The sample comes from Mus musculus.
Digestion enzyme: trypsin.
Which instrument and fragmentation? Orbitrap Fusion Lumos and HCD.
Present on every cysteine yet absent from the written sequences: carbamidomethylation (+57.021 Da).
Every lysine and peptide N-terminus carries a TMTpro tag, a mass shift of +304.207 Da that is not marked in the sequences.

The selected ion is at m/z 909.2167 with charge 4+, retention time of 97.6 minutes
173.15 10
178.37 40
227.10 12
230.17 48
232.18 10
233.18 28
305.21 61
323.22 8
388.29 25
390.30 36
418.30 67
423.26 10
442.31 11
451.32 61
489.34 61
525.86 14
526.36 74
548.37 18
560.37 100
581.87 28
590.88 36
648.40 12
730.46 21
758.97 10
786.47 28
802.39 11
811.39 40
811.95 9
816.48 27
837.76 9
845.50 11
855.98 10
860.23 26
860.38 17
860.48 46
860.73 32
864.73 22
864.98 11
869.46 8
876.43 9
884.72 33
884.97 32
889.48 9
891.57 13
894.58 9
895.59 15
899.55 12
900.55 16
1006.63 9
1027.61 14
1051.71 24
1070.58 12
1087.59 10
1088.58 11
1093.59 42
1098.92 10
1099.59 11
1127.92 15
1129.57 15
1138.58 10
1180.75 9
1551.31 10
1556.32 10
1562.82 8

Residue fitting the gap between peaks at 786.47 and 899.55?
The gap equals 113.08 and corresponds to leucine or isoleucine (L/I), which has a residue mass of 113.08.

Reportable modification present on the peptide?
Yes (phosphorylation on S11 and phosphorylation on S13).

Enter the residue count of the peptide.
Its length is 21 residues.

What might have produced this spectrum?
IAAPELQKGDS(+79.97)DS(+79.97)EEDEPAKK
Posterior probability: 99%

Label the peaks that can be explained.
  451.32 y1
  442.31 y2++
  1051.71 y4
  526.36 y4++
  1180.75 y5
  590.88 y5++
  648.40 y6++
  418.30 b1
  489.34 b2
  560.37 b3
  786.47 b5
  899.55 b6
  1027.61 b7
  730.46 b8++
  758.97 b9++
  816.48 b10++
  581.87 y5-H2O++
  811.95 y9-H3PO4++
  869.46 y10-H3PO4++
  390.30 a1
  884.72 precursor-H3PO4++++
  227.10 internal-PE
  900.55 internal-PELQK
  305.21 intact tag
  884.97 precursor-H3PO4++++ isotope